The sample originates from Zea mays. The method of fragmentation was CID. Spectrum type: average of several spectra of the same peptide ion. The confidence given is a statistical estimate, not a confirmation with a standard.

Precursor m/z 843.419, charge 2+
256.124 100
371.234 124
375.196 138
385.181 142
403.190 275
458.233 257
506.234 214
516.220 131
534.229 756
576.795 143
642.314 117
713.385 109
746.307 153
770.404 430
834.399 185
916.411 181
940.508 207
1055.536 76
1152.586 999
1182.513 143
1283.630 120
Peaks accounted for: 371.23 is y3 +VPR | 713.39 is y7 | 770.40 is y8 +G | 940.51 is y10 +GI | 1055.54 is y11 +D | 1152.59 is y12 +P | 576.80 is y12²⁺ | 1283.63 is y13 +M | 642.31 is y13²⁺ | 256.12 is b3 +PAS | 403.19 is b4 +F | 534.23 is b5 +M | 746.31 is b7 +PD | 916.41 is b9 +GI | 385.18 is b4-H2O | 516.22 is b5-H2O | 375.20 is a4 | 506.23 is a5 | 834.40 is parent-H2O²⁺
Possible peptides:
1) PASFMPDGIGGGLDVPR (prob. 99%)
Molecular formula: C74H116N20O23S
Theoretical neutral mass: 1684.8243 Da
Order taken from the database: P1-S3, G8-I9, G11-D14, V15-R17